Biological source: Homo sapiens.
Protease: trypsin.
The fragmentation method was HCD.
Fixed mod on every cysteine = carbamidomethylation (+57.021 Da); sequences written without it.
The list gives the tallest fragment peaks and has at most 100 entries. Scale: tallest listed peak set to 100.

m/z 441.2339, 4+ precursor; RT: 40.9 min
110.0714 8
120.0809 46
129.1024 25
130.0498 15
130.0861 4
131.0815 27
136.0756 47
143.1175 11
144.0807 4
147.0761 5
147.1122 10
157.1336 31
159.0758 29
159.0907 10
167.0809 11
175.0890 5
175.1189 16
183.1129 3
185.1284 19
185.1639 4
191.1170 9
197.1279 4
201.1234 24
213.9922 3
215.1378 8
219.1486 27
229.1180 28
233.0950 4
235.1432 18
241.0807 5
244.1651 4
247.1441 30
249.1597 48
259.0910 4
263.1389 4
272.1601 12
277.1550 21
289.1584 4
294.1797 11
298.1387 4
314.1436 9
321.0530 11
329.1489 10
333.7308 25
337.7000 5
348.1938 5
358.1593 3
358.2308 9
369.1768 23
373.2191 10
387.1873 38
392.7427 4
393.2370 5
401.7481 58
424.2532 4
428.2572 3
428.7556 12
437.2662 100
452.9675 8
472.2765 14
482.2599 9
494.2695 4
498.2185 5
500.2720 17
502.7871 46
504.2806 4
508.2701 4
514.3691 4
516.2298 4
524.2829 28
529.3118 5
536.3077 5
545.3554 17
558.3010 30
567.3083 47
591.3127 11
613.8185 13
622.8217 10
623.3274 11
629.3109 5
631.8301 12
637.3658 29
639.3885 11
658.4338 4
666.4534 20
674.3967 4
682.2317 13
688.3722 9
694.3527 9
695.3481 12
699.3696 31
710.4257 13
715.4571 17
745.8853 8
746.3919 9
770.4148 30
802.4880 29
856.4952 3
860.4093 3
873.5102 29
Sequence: SAIDLEEMASGLNKRK
Assignment confidence: 99%
PTMs: none | Formula: C73H128N22O26S | Precursor error: -1.5 ppm | Matched intensity: 51% | Cleavages seen: 12 of 15 | Taxon: Homo sapiens | Neutral mass: 1760.906 Da | Stretches of unproven order: S1-A2, N13-R15
Fragment annotation: y1-H2O at 129.1024, y1-NH3 at 130.0861, a2 at 131.0815, y1 at 147.1122, internal AI-CO at 157.1336, b2 at 159.0758, internal AI at 185.1284, internal ID-CO at 201.1234, internal ID at 229.1180, internal EE-H2O at 241.0807, a3 at 244.1651, internal EE at 259.0910, b3 at 272.1601, internal DLE at 358.1593, y6^2 at 358.2308, b4-H2O at 369.1768, b4 at 387.1873, y7-H2O^2 at 392.7427, y7-NH3^2 at 393.2370, y7^2 at 401.7481, y8-H2O^2 at 428.2572, y8-NH3^2 at 428.7556, y8^2 at 437.2662, a5 at 472.2765, b5-H2O at 482.2599, y9-NH3^2 at 494.2695, b5 at 500.2720, y9^2 at 502.7871, y4 at 545.3554, y10-H2O^2 at 558.3010, y10^2 at 567.3083, y11-H2O^2 at 622.8217, y11-H2O^2+i at 623.3274, b6 at 629.3109, y11^2 at 631.8301, y5 at 658.4338, y12^2 at 688.3722, y6 at 715.4571, y13^2 at 745.8853, y13^2+i at 746.3919, y7 at 802.4880, y8-NH3 at 856.4952